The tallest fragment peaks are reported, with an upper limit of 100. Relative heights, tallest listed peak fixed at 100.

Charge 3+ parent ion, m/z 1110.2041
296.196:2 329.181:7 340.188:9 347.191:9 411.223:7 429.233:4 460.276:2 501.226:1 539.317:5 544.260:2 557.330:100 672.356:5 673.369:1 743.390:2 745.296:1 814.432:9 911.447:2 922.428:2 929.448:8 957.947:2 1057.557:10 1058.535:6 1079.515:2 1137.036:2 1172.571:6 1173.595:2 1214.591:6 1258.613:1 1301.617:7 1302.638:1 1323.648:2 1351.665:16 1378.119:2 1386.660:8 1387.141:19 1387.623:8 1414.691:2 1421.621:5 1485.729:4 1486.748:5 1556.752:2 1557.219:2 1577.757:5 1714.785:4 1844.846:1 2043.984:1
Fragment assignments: y3 (347.191), y4 (460.276), y5 (557.330), y6 (672.356), y7 (743.390), y8 (814.432), y9 (929.448), y10 (1057.557), y11 (1172.571), y12 (1301.617), y13 (1414.691), y14 (1485.729), b4 (429.233), b5 (544.260), b11 (1214.591), b12 (1351.665), b14 (1577.757), b15 (1714.785), b16 2+ (922.428), b17 2+ (957.947), b25 2+ (1386.660), y3-H2O (329.181), y5-H2O (539.317), y9-H2O (911.447), b3-H2O (296.196), b4-H2O (411.223), b25-NH3 2+ (1378.119), internal PLE (340.188)
Shortlist:
- VTLDDNASEIRHPEHEALEDKDAADPLEAK [0.99]
Mods: none | Precursor error: +1.5 ppm | Cleavages seen: 18 of 29 | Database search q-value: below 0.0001 | Measured neutral mass: 3327.590 Da

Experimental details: The material is from Microbacterium sp. Peptides were generated by digestion with trypsin. Acquired on Q Exactive HF.